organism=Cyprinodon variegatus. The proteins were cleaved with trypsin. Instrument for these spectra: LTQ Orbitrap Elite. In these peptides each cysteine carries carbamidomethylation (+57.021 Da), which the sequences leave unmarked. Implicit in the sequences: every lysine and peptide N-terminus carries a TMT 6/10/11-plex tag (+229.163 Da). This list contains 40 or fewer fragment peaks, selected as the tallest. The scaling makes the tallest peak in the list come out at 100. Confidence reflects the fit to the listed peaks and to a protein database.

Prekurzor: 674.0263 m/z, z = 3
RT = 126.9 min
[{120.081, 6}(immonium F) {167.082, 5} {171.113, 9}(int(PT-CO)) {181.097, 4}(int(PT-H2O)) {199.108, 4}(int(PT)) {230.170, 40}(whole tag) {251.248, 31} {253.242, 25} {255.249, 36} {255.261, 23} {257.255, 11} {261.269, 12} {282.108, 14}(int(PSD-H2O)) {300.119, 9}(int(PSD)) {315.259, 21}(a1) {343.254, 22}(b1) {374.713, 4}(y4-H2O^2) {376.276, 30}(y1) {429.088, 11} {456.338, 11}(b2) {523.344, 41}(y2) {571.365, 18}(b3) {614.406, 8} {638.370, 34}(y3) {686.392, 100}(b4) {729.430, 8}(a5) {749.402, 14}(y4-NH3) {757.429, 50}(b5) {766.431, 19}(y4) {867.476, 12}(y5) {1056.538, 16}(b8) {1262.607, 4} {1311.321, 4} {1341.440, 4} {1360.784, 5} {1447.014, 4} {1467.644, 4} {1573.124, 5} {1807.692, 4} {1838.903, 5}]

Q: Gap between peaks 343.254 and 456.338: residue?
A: With a residue mass of 113.084, leucine or isoleucine (L/I) matches the gap of 113.084.

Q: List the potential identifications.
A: IIDDAPSDPTQDFK, 99%

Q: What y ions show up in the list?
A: y1, y2, y3, y4 and y5.

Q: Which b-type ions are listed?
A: b1, b2, b3, b4, b5 and b8.

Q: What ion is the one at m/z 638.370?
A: m/z 638.370 is y3: the last 3 residues (DFK), charge 1+.

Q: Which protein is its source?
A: Ubiquitin carboxyl-terminal hydrolase (A0A3Q2EJ61), residues 359 to 372.